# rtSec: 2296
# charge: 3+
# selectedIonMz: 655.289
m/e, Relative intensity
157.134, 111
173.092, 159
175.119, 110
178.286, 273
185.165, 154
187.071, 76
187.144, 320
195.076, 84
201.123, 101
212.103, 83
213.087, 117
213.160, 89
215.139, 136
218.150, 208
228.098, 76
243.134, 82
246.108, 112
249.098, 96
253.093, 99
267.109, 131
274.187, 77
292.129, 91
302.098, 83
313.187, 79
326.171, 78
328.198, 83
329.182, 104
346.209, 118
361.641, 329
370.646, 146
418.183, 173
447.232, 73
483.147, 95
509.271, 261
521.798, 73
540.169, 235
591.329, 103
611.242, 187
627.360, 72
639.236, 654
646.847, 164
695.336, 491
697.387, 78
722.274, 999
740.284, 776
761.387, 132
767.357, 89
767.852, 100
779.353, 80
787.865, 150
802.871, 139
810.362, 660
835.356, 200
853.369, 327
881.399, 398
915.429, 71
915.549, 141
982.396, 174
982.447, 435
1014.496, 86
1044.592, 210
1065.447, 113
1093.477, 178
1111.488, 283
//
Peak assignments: internal TA 173.092 | internal AD 187.071 | internal TI-CO 187.144 | y2-NH3 201.123 | internal TI 215.139 | y2 218.150 | internal IE 243.134 | b2 253.093 | internal YQ 292.129 | internal DGE 302.098 | y3-H2O 328.198 | y3-NH3 329.182 | y3 346.209 | b7-H2O++ 361.641 | b7++ 370.646 | b8-H2O++ 418.183 | b4 483.147 | y4 509.271 | b5 540.169 | a6 611.242 | b6 639.236 | y6 695.336 | b7-H2O 722.274 | b7 740.284 | y7 810.362 | b8-H2O 835.356 | b8 853.369 | y8 881.399 | y9 982.447 | b10-H2O 1065.447 | y10-H2O 1093.477 | y10 1111.488
Hits: {"HDDDGVTIETADGEYQAK": "confident"}
Modifications: none; Calculated mass: 1962.8443 Da; Intensity explained: 70%; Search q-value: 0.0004; Organism: Escherichia coli

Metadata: Material from Escherichia coli was analysed. The study develops and validates false-discovery-rate estimation for protein-protein interactions identified by crosslinking mass spectrometry in E. coli. In this dataset, complexes affinity-purified from E. coli K12 strains with endogenously SPA-tagged RpoB, NusG or YacL were crosslinked with the photoactivatable crosslinker sulfo-SDA. Crosslinked peptides were separated by size exclusion and acquired per fraction in duplicate injections to map the binding site of YacL on RNA polymerase. Experimental condition: run type: fraction series; strain: K12; material: affinity pull-down eluate from cell lysate; genotype: SPA-tagged nusG; treatment: anti-FLAG pull-down, bait NusG; extract: sulfo-SDA crosslinked tryptic peptides, peptide size exclusion fraction; fraction: SEC fraction 10. Proteins were proteolysed with trypsin. The experiment used Orbitrap Fusion Lumos as its mass spectrometer.